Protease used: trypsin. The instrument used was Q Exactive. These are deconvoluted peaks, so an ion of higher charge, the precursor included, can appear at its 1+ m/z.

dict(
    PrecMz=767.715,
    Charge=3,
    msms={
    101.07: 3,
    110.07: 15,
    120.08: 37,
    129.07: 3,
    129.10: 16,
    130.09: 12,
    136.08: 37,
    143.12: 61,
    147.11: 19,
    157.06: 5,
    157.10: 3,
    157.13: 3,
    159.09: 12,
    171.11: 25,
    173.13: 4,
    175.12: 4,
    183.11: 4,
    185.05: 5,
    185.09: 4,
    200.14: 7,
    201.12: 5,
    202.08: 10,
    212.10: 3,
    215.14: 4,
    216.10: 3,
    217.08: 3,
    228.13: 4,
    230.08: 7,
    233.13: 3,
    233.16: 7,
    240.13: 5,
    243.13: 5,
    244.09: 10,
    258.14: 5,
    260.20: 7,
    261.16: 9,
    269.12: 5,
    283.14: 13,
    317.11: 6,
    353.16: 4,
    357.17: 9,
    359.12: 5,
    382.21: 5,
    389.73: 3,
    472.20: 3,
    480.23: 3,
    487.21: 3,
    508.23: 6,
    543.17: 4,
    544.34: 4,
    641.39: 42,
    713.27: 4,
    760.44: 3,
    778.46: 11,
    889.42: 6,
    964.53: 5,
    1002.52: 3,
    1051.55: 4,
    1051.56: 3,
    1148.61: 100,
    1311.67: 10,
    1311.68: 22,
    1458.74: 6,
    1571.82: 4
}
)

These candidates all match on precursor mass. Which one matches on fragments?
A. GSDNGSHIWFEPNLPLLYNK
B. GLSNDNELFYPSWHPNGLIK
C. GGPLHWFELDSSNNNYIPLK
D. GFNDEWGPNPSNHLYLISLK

Answer B: GLSNDNELFYPSWHPNGLIK.

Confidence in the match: confident
Fragment ions: imm(H) = 110.07; imm(F) = 120.08; y1-H2O = 129.10; y1-NH3 = 130.09; imm(Y) = 136.08; a2 = 143.12; y1 = 147.11; internal PS-CO = 157.10; imm(W) = 159.09; b2 = 171.11; internal LS-CO = 173.13; internal LS-H2O = 183.11; internal PS = 185.09; internal LS = 201.12; internal SN = 202.08; internal PN = 212.10; internal EL-CO = 215.14; internal NE-CO = 216.10; internal ND = 230.08; internal LF-CO = 233.16; b3-H2O = 240.13; internal EL = 243.13; internal NE = 244.09; b3 = 258.14; y2 = 260.20; internal LF = 261.16; internal PNG = 269.12; internal SND = 317.11; internal NEL = 357.17; internal DNE = 359.12; internal PNGL = 382.21; y7^2 = 389.73; internal DNEL = 472.20; b5 = 487.21; internal PSWH = 508.23; y5 = 544.34; y6 = 641.39; b7-NH3 = 713.27; y7 = 778.46; y8 = 964.53; y9 = 1051.56; y10 = 1148.61; y11 = 1311.68; y12 = 1458.74; y13 = 1571.82